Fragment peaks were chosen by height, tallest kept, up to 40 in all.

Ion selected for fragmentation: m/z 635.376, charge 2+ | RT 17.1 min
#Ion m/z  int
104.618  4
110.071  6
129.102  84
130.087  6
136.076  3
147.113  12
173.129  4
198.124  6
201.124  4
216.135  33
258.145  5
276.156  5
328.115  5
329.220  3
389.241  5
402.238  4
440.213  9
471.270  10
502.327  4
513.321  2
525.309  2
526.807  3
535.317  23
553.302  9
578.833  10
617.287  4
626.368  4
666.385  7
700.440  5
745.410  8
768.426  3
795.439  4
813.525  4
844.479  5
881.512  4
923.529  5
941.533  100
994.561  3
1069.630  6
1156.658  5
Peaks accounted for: 147.11 -> y1 | 276.16 -> y2 | 389.24 -> y3 | 502.33 -> y4 | 745.41 -> y6 | 844.48 -> y7 | 941.53 -> y8 | 471.27 -> y8²⁺ | 1069.63 -> y9 | 535.32 -> y9²⁺ | 1156.66 -> y10 | 578.83 -> y10²⁺ | 201.12 -> b2 | 329.22 -> b3 | 768.43 -> b7 | 881.51 -> b8 | 129.10 -> y1-H2O | 130.09 -> y1-NH3 | 258.15 -> y2-H2O | 923.53 -> y8-H2O | 526.81 -> y9-NH3²⁺ | 173.13 -> a2 | 626.37 -> precursor-H2O²⁺ | 198.12 -> internal-SK-H2O | 216.14 -> internal-SK | 440.21 -> internal-PVNE | 553.30 -> internal-PVNEI | 666.39 -> internal-PVNEIL
Plausible peptides: {"ISKPVNEILEK": 0.99}
PTMs: none; Calculated monoisotopic mass: 1268.7340 Da; Backbone bonds with an ion: 9 of 10; Order not shown by the fragments: N6-E7

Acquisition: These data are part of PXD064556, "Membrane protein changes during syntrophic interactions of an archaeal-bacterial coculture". The study's record names Nitratidesulfovibrio vulgaris str. Hildenborough and Methanococcus maripaludis S2. Sample conditions: treatment: monoculture; material: whole cells; medium: CCMA medium, anaerobic, 37 °C; time: stationary phase. Digest: trypsin. Acquired on Orbitrap Exploris 480 with HCD.